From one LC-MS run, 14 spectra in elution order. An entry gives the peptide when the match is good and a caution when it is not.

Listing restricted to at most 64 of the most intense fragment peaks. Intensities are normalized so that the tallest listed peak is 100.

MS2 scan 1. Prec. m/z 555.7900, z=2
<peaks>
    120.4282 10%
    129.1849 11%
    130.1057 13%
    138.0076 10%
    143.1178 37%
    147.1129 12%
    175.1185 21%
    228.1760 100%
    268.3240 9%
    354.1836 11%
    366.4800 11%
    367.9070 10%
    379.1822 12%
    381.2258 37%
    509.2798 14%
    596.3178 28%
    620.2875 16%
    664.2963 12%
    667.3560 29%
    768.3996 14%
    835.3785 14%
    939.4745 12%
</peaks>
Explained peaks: 147.11 [y(1) +K], 381.23 [y(3) +PH], 509.28 [y(5) +GA], 596.32 [y(6) +S], 667.36 [y(7) +A], 768.40 [y(8) +T], 939.47 [y(10) +GN], 143.12 [a(2)]
Candidate sequences: {"GLGNTASGAPHK isolated at M+1": "confident, 99%"}

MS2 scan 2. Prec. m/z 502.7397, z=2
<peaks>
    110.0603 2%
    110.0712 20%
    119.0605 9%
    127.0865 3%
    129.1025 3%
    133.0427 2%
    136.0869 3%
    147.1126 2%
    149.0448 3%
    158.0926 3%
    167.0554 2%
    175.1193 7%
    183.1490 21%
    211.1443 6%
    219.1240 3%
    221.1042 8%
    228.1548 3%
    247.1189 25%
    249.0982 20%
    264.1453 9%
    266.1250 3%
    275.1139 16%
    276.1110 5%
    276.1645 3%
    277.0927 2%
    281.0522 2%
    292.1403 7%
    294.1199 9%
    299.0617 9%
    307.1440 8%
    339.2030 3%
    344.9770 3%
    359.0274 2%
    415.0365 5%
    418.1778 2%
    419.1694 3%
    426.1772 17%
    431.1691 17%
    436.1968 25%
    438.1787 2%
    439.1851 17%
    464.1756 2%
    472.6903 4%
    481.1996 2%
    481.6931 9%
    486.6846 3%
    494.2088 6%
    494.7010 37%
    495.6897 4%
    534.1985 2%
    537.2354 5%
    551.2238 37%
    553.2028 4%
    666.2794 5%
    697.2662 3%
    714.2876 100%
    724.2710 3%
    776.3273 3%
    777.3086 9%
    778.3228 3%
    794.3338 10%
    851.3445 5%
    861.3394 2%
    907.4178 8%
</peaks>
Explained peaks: 147.11 [y(1) +K], 307.14 [y(2) +C[Carbamidomethyl]], 537.24 [y(4) +TE], 666.28 [y(5) +E], 794.33 [y(6) +Q], 907.42 [y(7) +L], 211.14 [b(2) +PL], 339.20 [b(3) +Q], 129.10 [y(1)-H2O], 418.18 [y(3)-H2O], 776.33 [y(6)-H2O], 777.31 [y(6)-NH3], 183.15 [a(2)], 133.04 [immonium C(cam)]
Candidate sequences: {"PLQETEC[Carbamidomethyl]K": "fairly confident, 90%"}

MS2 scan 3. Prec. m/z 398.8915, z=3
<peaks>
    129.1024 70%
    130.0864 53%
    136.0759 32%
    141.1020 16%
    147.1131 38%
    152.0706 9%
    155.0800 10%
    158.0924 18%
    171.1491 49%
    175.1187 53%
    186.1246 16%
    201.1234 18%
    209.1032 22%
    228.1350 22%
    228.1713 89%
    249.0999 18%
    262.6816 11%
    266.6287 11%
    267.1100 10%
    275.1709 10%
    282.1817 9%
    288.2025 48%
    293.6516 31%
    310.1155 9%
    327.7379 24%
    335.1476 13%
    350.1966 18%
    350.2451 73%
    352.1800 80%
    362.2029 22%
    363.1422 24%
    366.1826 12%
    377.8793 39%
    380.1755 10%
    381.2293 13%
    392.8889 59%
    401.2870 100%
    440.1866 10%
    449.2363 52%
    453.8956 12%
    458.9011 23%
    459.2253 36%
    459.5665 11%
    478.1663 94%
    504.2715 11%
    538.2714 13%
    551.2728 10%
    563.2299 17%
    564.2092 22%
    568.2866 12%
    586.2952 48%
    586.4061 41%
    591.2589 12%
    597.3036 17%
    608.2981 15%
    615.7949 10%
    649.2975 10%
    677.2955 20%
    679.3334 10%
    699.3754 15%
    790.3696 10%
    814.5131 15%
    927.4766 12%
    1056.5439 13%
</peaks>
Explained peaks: 175.12 [y(1) +R], 288.20 [y(2) +I], 401.29 [y(3) +I], 586.41 [y(4) +K[Carbamidomethyl]], 350.25 [y(5)^2 +I], 814.51 [y(6) +D], 158.09 [y(1)-NH3], 363.14 [b(4)-H2O], 478.17 [b(5)-H2O], 392.89 [parent-H2O^3], 310.12 [int. GHD]
Candidate sequences: {"EGGHDIK[Carbamidomethyl]IIR": "fairly confident, 90%"}

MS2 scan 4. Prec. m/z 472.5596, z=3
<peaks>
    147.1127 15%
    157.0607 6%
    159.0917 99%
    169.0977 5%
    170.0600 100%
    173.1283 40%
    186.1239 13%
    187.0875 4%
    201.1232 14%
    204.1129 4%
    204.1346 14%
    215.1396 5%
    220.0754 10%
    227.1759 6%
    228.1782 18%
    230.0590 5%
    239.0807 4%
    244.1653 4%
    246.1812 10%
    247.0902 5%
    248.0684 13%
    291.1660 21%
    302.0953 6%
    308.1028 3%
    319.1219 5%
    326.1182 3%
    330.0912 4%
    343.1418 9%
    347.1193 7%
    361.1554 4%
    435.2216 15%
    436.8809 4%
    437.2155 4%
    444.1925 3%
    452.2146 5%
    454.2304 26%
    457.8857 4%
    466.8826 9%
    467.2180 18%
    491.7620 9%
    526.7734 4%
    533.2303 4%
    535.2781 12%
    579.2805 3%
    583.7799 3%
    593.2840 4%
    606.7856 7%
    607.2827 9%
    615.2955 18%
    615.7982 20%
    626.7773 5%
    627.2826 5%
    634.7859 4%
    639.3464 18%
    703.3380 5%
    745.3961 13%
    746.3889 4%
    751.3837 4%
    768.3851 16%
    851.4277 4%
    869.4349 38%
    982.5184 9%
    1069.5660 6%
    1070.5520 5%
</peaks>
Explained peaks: 147.11 [y(1) +K], 204.13 [y(2) +G], 291.17 [y(3) +S], 454.23 [y(4) +Y], 639.35 [y(5) +K[Carbamidomethyl]], 768.39 [y(6) +E], 869.43 [y(7) +T], 435.22 [y(7)^2], 982.52 [y(8) +L], 491.76 [y(8)^2], 535.28 [y(9)^2 +S], 615.30 [y(10)^2 +C[Carbamidomethyl]], 347.12 [b(2) +WC[Carbamidomethyl]], 186.12 [y(2)-H2O], 851.43 [y(7)-H2O], 526.77 [y(9)-NH3^2], 606.79 [y(10)-NH3^2], 319.12 [a(2)], 466.88 [parent-NH3^3], 173.13 [int. SL-CO], 201.12 [int. SL], 215.14 [int. LT], 220.08 [int. C[Carbamidomethyl]S-CO], 230.06 [int. C[Carbamidomethyl]S-H2O], 248.07 [int. C[Carbamidomethyl]S], 343.14 [int. C[Carbamidomethyl]SL-H2O], 361.16 [int. C[Carbamidomethyl]SL], 579.28 [int. TEK[Carbamidomethyl]Y], 159.09 [immonium W], 607.28 [y(10)-NH3^2 isotope], 615.80 [y(10)^2 isotope]
Candidate sequences: {"WC[Carbamidomethyl]SLTEK[Carbamidomethyl]YSGK": "fairly confident, 90%"}

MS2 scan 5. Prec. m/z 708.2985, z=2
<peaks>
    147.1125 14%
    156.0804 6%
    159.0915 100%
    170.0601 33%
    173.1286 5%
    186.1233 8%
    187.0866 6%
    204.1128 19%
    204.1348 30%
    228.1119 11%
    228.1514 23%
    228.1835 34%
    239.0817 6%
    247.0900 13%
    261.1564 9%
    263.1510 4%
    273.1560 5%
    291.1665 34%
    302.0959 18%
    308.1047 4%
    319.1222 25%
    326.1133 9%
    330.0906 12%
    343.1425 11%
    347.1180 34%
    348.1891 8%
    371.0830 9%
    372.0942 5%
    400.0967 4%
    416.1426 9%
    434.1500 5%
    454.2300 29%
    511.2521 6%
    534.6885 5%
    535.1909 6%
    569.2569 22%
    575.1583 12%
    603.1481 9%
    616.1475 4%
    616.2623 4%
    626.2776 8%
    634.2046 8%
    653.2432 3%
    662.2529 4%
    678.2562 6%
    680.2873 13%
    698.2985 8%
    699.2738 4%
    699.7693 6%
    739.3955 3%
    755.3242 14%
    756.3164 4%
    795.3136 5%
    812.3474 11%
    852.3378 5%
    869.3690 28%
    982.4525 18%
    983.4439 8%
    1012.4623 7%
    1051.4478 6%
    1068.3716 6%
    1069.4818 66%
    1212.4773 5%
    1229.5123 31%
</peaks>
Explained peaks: 147.11 [y(1) +K], 204.13 [y(2) +G], 291.17 [y(3) +S], 454.23 [y(4) +Y], 569.26 [y(5) +D], 755.32 [y(6) +E[Carbamidomethyl]], 869.37 [y(7) +N], 982.45 [y(8) +L], 1069.48 [y(9) +S], 1229.51 [y(10) +C[Carbamidomethyl]], 347.12 [b(2) +WC[Carbamidomethyl]], 434.15 [b(3) +S], 186.12 [y(2)-H2O], 273.16 [y(3)-H2O], 852.34 [y(7)-NH3], 416.14 [b(3)-H2O], 319.12 [a(2)], 159.09 [immonium W]
Candidate sequences: {"WC[Carbamidomethyl]SLNE[Carbamidomethyl]DYSGK": "doubtful, 30%", "WC[Carbamidomethyl]SLNED[Carbamidomethyl]YSGK": "doubtful, 20%", "WC[Carbamidomethyl]SLNEDYSGK[Carbamidomethyl]": "doubtful, 20%"}

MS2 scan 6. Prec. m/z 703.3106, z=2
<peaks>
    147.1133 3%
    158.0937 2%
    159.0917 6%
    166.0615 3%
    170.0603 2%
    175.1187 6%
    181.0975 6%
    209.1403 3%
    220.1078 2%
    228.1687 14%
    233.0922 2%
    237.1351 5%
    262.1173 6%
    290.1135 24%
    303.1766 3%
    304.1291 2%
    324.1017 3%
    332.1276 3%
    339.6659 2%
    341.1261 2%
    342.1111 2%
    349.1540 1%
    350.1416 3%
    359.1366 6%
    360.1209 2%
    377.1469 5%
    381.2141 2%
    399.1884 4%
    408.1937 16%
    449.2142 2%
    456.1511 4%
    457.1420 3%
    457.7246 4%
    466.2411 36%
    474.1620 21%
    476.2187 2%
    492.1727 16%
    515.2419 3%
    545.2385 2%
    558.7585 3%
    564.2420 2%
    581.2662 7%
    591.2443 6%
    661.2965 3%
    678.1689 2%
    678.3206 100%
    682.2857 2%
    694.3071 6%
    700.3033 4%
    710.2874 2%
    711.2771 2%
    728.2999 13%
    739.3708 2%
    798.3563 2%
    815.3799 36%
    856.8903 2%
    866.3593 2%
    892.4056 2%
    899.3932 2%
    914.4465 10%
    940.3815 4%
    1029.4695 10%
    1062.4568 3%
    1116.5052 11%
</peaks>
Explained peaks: 175.12 [y(1) +R], 303.18 [y(3) +GA], 466.24 [y(4) +Y], 581.27 [y(5) +D], 678.32 [y(6) +P], 339.67 [y(6)^2], 815.38 [y(7) +H], 408.19 [y(7)^2], 914.45 [y(8) +V], 457.72 [y(8)^2], 1029.47 [y(9) +D], 515.24 [y(9)^2], 1116.51 [y(10) +S], 558.76 [y(10)^2], 290.11 [b(2) +[Formyl]-NF], 377.15 [b(3) +S], 492.17 [b(4) +D], 591.24 [b(5) +V], 728.30 [b(6) +H], 940.38 [b(8) +PD], 158.09 [y(1)-NH3], 449.21 [y(4)-NH3], 564.24 [y(5)-NH3], 661.30 [y(6)-NH3], 798.36 [y(7)-NH3], 399.19 [y(7)-H2O^2], 359.14 [b(3)-H2O], 360.12 [b(3)-NH3], 474.16 [b(4)-H2O], 710.29 [b(6)-H2O], 711.28 [b(6)-NH3], 262.12 [a(2)], 349.15 [a(3)], 700.30 [a(6)], 694.31 [parent-H2O^2], 209.14 [int. VH-CO], 237.14 [int. VH]
Candidate sequences: {"[Formyl]-NFSDVHPDYGAR": "fairly confident, 90%"}

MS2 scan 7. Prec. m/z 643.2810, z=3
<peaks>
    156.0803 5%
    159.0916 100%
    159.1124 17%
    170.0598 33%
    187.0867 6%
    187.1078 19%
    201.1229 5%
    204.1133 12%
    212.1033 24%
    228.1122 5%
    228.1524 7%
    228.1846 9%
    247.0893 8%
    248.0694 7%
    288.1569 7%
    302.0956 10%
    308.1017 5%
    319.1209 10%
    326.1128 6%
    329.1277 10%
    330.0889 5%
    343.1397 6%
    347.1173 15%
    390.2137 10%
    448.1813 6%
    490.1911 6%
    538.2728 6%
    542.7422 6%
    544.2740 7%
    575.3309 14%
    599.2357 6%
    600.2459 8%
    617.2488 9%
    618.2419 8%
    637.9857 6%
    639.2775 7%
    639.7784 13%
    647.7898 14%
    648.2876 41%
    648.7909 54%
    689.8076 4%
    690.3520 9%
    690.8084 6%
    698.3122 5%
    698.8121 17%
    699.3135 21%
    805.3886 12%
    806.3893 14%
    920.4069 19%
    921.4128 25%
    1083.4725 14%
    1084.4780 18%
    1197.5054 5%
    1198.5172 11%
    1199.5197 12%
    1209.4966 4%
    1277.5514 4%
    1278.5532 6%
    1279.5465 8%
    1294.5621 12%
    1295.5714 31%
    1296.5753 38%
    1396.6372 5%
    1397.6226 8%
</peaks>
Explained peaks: 390.21 [y(2) +WK[Carbamidomethyl]], 575.33 [y(4) +KG], 690.35 [y(5) +D], 805.39 [y(6) +D], 920.41 [y(7) +D], 1083.47 [y(8) +Y], 1197.51 [y(9) +N], 1294.56 [y(10) +P], 647.79 [y(10)^2], 698.31 [y(11)^2 +T], 347.12 [b(2) +WC[Carbamidomethyl]], 187.11 [y(1)-NH3], 1277.55 [y(10)-NH3], 639.28 [y(10)-NH3^2], 689.81 [y(11)-NH3^2], 319.12 [a(2)], 288.16 [int. SVT], 490.19 [int. PNYD], 159.09 [immonium W], 1084.48 [y(8) isotope], 1278.55 [y(10)-NH3 isotope], 1279.55 [y(10)-NH3 2nd isotope]
Candidate sequences: {"WC[Carbamidomethyl]SVTPNYDDDKGWK[Carbamidomethyl]": "tentative, 55%", "WC[Carbamidomethyl]SVTPNYDDDK[Carbamidomethyl]GWK": "doubtful, 20%"}

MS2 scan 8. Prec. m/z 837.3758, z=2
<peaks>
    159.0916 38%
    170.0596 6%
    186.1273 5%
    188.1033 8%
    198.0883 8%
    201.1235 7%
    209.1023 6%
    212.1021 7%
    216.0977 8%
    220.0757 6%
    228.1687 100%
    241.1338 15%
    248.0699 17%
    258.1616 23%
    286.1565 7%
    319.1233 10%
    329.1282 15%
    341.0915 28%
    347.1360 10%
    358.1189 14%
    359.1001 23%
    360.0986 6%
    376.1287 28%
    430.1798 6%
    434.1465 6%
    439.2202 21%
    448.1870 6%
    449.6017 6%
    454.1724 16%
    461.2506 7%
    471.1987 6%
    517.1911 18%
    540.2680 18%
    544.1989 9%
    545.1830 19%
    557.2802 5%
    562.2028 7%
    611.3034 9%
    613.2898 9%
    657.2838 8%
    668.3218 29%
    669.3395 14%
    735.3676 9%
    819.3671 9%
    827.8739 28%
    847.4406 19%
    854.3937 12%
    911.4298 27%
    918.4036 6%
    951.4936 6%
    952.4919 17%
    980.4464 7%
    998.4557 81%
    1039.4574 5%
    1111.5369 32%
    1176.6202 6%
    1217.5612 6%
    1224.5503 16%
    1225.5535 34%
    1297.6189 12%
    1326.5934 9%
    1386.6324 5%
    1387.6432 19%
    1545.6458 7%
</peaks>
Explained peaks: 439.22 [y(3) +YEK], 540.27 [y(4) +T], 611.30 [y(5) +A], 668.32 [y(6) +G], 854.39 [y(7) +W], 911.43 [y(8) +G], 998.46 [y(9) +S], 1111.54 [y(10) +I], 1297.62 [y(11) +W], 216.10 [b(2) +QS], 376.13 [b(3) +C[Carbamidomethyl]], 562.20 [b(4) +W], 980.45 [y(9)-H2O], 198.09 [b(2)-H2O], 358.12 [b(3)-H2O], 359.10 [b(3)-NH3], 544.20 [b(4)-H2O], 545.18 [b(4)-NH3], 657.28 [b(5)-H2O], 188.10 [a(2)], 827.87 [parent-H2O^2], 201.12 [int. IS], 220.08 [int. SC[Carbamidomethyl]-CO], 248.07 [int. SC[Carbamidomethyl]], 434.15 [int. SC[Carbamidomethyl]W], 159.09 [immonium W]
Candidate sequences: {"QSC[Carbamidomethyl]WISGWGATYEK isolated at M+1": "confident, 99%"}

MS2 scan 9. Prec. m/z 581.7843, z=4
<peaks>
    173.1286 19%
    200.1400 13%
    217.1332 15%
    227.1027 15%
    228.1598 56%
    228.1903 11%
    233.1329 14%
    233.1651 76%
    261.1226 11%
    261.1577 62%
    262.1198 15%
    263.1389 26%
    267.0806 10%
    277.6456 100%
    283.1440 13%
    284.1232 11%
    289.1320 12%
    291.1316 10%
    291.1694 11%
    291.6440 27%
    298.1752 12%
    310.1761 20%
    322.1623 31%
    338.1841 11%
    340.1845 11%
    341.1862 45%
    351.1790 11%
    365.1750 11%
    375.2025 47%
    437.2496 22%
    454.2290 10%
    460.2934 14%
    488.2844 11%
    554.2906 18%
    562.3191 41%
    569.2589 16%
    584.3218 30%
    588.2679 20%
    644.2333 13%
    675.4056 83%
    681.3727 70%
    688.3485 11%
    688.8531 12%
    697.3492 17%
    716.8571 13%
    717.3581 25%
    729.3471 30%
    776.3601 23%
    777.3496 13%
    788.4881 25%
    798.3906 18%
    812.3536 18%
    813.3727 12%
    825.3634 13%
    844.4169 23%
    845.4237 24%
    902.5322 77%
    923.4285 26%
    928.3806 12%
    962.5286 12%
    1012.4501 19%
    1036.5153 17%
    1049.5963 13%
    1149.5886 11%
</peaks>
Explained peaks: 310.18 [y(2) +YK], 776.36 [y(6)], 923.43 [y(7) +F], 1036.52 [y(8) +L], 1149.59 [y(9) +L], 688.35 [y(11)^2 +PE], 716.86 [y(12)^2 +G], 798.39 [y(13)^2 +Y], 322.16 [b(2) +[Formyl]-RH], 291.64 [b(4)^2 +PY], 729.35 [b(5) +F], 365.18 [b(5)^2], 588.27 [b(9)^2], 688.85 [y(11)^2 isotope]
Candidate sequences: {"[Formyl]-RHPYFYGPELLFHAEEYK": "leaning, 65%"}

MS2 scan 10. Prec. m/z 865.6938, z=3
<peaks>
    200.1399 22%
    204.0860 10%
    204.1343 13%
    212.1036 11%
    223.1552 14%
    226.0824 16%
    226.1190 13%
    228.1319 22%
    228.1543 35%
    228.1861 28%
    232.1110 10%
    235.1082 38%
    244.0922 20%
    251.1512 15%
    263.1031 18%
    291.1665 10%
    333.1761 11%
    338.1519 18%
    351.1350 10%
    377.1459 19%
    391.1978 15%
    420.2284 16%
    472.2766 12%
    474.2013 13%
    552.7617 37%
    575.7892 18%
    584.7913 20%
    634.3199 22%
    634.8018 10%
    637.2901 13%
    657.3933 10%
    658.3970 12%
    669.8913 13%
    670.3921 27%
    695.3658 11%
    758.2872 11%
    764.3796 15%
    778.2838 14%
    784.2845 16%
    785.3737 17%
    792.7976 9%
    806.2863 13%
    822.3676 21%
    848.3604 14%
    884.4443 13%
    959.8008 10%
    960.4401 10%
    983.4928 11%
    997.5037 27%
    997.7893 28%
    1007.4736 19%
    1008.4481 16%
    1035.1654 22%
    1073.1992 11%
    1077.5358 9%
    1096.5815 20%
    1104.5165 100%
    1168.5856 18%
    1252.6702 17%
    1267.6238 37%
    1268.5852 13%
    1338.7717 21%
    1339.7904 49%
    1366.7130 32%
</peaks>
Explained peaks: 420.23 [y(3) +C[Carbamidomethyl]LK], 764.38 [y(6) +C[Carbamidomethyl]AL], 1007.47 [y(8) +NE], 1104.52 [y(9) +P], 552.76 [y(9)^2], 263.10 [b(2) +DF], 377.15 [b(3) +N], 474.20 [b(4) +P], 235.11 [a(2)]
Candidate sequences: {"DFNPVC[Carbamidomethyl]GSDM[Oxidation]STYPNEC[Carbamidomethyl]ALC[Carbamidomethyl]LK isolated at M+1": "fairly confident, 90%"}

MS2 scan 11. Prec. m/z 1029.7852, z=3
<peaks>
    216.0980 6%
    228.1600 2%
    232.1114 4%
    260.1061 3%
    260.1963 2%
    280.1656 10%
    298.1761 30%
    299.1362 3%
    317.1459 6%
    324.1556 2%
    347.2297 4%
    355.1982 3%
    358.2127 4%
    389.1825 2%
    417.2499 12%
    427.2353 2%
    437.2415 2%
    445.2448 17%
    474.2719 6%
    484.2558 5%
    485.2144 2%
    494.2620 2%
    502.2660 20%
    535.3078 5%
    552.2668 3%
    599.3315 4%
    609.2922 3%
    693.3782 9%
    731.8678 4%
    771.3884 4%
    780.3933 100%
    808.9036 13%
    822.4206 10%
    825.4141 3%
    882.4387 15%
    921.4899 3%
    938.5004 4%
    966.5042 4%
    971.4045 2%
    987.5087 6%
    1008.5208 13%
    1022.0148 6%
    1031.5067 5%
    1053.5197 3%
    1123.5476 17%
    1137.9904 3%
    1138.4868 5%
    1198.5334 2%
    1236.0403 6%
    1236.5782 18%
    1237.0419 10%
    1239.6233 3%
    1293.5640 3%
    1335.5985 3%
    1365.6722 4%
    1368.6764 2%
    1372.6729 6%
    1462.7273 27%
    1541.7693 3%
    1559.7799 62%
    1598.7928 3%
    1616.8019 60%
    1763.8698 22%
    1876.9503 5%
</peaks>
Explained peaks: 971.40 [y(7)], 1198.53 [y(9) +NI], 1335.60 [y(10) +H], 1137.99 [y(18)^2], 1236.04 [y(20)^2 +PV], 216.10 [b(2) +TN], 317.15 [b(3) +T], 299.14 [b(3)-H2O], 485.21 [b(4)-H2O], 1138.49 [y(18)^2 isotope]
Candidate sequences: {"TNTWNPVC[Carbamidomethyl]ATDDITYHNIC[Carbamidomethyl]TFC[Carbamidomethyl]QQK": "fairly confident, 90%"}

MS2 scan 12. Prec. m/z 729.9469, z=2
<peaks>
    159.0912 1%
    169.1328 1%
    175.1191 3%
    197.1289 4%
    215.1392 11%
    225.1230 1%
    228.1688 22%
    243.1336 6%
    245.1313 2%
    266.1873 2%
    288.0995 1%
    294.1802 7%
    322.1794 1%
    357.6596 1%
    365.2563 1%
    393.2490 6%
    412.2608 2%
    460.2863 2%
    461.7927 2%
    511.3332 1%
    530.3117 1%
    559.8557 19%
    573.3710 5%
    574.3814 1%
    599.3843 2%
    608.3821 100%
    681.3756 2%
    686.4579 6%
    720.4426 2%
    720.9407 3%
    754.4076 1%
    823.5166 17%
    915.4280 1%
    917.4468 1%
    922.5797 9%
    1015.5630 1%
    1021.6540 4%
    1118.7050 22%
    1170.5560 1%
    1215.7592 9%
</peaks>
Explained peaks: 175.12 [y(1) +R], 460.29 [y(4) +TLA], 573.37 [y(5) +L], 686.46 [y(6) +L], 823.52 [y(7) +H], 412.26 [y(7)^2], 922.58 [y(8) +V], 461.79 [y(8)^2], 1021.65 [y(9) +V], 511.33 [y(9)^2], 1118.71 [y(10) +P], 559.86 [y(10)^2], 1215.76 [y(11) +P], 608.38 [y(11)^2], 243.13 [b(2) +EL], 599.38 [y(11)-H2O^2], 225.12 [b(2)-H2O], 322.18 [b(3)-H2O], 215.14 [a(2)], 720.44 [parent-H2O^2], 720.94 [parent-NH3^2], 169.13 [int. PV-CO], 197.13 [int. PV], 294.18 [int. PPV], 393.25 [int. PPVV], 530.31 [int. PPVVH]
Candidate sequences: {"ELPPVVHLLTLAR isolated at M+1": "confident, 99%"}

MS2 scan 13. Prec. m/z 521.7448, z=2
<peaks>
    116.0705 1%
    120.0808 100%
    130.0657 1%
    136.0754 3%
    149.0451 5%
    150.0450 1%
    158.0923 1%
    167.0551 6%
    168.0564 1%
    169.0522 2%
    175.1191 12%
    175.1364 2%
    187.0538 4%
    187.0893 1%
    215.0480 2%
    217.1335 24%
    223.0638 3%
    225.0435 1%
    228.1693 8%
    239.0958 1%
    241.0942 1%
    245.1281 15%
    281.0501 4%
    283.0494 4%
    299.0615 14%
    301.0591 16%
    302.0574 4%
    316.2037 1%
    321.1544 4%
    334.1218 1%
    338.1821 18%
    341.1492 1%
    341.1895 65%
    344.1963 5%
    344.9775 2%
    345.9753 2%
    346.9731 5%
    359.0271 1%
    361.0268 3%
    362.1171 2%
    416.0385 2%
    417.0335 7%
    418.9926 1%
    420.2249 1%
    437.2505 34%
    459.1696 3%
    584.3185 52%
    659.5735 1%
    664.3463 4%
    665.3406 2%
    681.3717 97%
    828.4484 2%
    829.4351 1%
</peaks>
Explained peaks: 175.12 [y(1) +R], 338.18 [y(2) +Y], 437.25 [y(3) +V], 584.32 [y(4) +F], 681.37 [y(5) +P], 341.19 [y(5)^2], 215.05 [b(2) +C[Pyro-carbamidomethyl]A], 362.12 [b(3) +F], 459.17 [b(4) +P], 158.09 [y(1)-NH3], 321.15 [y(2)-NH3], 420.22 [y(3)-NH3], 664.35 [y(5)-NH3], 187.05 [a(2)], 334.12 [a(3)], 217.13 [int. FP-CO], 245.13 [int. FP], 344.20 [int. PFV], 120.08 [immonium F], 136.08 [immonium Y]
Candidate sequences: {"C[Pyro-carbamidomethyl]AFPFVYR": "leaning, 75%"}

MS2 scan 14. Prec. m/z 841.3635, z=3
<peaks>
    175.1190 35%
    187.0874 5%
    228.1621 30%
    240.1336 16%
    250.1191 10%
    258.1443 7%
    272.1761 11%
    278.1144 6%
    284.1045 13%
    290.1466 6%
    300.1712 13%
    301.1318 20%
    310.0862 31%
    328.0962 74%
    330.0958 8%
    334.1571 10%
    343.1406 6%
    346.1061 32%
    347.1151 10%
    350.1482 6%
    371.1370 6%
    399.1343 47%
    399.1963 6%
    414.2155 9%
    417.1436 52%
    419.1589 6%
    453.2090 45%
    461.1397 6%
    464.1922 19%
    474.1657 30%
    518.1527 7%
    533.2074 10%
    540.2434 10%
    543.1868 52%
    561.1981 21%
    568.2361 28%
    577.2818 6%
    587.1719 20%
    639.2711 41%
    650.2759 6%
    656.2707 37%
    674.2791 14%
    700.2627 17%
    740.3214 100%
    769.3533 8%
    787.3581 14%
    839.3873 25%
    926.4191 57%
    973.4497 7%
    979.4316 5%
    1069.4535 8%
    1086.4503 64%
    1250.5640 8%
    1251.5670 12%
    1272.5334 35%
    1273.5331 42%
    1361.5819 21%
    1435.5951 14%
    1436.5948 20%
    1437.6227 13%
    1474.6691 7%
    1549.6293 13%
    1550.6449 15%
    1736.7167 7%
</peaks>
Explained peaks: 175.12 [y(1) +R], 290.15 [y(2) +D], 453.21 [y(3) +Y], 568.24 [y(4) +D], 639.27 [y(5) +A], 740.32 [y(6) +T], 839.39 [y(7) +V], 926.42 [y(8) +S], 1086.45 [y(9) +C[Carbamidomethyl]], 1272.53 [y(10) +W], 1435.60 [y(11) +Y], 1549.63 [y(12) +N], 346.11 [b(3) +C[Pyro-carbamidomethyl]TT], 417.14 [b(4) +A], 474.17 [b(5) +G], 561.20 [b(6) +S], 674.28 [b(7) +L], 787.36 [b(8) +L], 973.45 [b(9) +W], 1250.56 [b(11) +NY], 328.10 [b(3)-H2O], 399.13 [b(4)-H2O], 543.19 [b(6)-H2O], 656.27 [b(7)-H2O], 769.35 [b(8)-H2O], 240.13 [int. GSL-H2O], 250.12 [int. NY-CO], 258.14 [int. GSL], 272.18 [int. LW-CO], 278.11 [int. NY], 300.17 [int. LW], 301.13 [int. WN], 347.12 [int. WC[Carbamidomethyl]], 350.15 [int. YW], 414.22 [int. LWN], 464.19 [int. WNY], 650.28 [int. WNYW], 1273.53 [y(10) isotope], 1436.59 [y(11) isotope], 1550.64 [y(12) isotope]
Candidate sequences: {"C[Pyro-carbamidomethyl]TTAGSLLWNYWC[Carbamidomethyl]SVTADYDR": "leaning, 70%"}

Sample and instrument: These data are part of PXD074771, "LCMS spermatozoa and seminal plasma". Sample organism: Equus caballus. Digestion: trypsin. Acquired on Q Exactive HF with HCD.